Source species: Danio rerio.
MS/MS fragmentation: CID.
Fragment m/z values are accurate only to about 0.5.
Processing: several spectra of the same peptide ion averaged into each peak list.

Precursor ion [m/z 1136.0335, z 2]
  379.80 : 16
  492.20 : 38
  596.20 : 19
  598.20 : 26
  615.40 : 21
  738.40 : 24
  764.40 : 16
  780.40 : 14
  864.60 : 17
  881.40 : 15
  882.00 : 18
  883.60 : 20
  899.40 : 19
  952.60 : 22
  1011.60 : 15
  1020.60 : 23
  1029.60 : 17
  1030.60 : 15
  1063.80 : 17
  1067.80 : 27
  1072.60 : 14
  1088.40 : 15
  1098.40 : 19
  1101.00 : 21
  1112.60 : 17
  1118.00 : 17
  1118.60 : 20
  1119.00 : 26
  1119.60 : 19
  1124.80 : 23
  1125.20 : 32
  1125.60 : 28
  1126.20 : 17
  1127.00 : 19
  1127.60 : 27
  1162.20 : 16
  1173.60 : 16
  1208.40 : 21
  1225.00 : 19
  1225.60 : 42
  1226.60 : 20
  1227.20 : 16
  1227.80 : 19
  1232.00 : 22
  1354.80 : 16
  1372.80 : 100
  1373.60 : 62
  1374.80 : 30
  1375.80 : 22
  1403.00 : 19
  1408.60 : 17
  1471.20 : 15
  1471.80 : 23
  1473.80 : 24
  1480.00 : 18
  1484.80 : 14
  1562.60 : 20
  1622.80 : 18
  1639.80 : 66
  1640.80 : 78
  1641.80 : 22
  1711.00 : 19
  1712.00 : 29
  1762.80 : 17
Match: ENSTEAPAVFTGDTLFVAGC(cam)GK
Conf.: 0.90
Modified residues: carbamidomethylation on C20 | Matched intensity: 41% | Protein: Hydroxyacylglutathione hydrolase, mitochondrial (hagh, Q6P963) | Residues whose order the peaks leave open: E1-E5, P7-A8, T14-L15, F16-V17, A18-K22
Explained peaks:
1372.80 y13+
1640.80 y16+ isotope
1639.80 y16+
1225.60 y12+
492.20 y5+
1067.80 y10+
738.40 y7+
1124.80 y11+
1471.80 y14+
952.60 y9+
615.40 b6-NH3+
1226.60 y12+ isotope
1711.00 y17+
1127.00 precursor-H2O++
899.40 b9+
1622.80 y16-NH3+
1762.80 b17-NH3+
1029.60 b10-NH3+
1354.80 y13-H2O+
881.40 b9-H2O+